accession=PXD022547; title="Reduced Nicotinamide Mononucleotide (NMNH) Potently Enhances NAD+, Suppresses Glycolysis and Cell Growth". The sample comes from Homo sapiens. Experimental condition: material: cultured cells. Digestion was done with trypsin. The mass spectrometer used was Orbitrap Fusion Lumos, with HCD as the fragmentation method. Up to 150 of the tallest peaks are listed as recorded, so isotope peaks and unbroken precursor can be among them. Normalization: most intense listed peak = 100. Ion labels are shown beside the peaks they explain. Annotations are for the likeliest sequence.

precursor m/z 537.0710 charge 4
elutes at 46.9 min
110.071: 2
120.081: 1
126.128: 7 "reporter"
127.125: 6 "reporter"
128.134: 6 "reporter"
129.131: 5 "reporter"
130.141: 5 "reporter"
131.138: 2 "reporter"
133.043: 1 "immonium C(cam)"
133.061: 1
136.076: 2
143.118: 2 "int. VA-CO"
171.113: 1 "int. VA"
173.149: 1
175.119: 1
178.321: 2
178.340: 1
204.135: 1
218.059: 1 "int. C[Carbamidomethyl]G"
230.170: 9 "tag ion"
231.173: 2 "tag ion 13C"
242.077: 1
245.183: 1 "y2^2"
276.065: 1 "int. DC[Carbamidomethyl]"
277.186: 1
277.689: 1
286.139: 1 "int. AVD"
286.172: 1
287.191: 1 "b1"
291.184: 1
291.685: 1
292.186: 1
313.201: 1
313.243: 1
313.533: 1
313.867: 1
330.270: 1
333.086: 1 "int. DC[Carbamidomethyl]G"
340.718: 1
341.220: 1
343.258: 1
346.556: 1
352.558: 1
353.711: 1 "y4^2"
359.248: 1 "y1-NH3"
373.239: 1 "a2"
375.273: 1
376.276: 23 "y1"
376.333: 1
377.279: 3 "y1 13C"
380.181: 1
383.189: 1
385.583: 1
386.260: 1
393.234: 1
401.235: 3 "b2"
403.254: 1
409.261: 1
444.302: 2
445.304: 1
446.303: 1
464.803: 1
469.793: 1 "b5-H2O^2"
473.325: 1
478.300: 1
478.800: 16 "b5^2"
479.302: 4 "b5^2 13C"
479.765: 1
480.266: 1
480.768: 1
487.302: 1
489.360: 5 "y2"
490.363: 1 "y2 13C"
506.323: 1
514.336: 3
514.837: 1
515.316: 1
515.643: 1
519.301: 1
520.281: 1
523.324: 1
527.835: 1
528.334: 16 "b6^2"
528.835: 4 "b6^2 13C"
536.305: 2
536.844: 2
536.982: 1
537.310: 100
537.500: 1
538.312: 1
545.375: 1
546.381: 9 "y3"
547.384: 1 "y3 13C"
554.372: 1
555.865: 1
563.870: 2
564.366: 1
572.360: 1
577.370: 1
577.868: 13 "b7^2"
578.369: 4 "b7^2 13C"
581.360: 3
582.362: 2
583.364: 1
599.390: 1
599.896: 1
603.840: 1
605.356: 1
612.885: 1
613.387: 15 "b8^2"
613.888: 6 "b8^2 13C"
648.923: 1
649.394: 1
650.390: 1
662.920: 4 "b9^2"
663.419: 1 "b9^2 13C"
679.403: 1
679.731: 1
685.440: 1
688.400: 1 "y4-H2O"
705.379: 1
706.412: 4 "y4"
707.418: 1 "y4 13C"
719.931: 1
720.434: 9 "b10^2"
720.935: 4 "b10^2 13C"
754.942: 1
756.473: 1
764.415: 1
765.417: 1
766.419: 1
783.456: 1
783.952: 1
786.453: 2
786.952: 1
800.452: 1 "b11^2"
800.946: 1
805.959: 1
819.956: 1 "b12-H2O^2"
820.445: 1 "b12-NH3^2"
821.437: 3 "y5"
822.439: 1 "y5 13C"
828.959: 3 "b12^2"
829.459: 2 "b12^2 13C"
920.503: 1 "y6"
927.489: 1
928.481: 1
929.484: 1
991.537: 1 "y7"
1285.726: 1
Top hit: [TMT6plex]-GNPTK[TMT6plex]VVAVDC[Carbamidomethyl]GIK[TMT6plex]
Match probability: 0.99
Other candidates: none
Molecular formula: C86[13C]12H168N21[15N]3O26S
Calculated monoisotopic mass: 2144.2596 Da
Bonds covered: 11 of 13
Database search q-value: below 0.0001
Protein match: Carbamoyl-phosphate synthase [ammonia], mitochondrial (CPS1, P31327)
Location: 215-228
Stretches of unproven order: P3-K5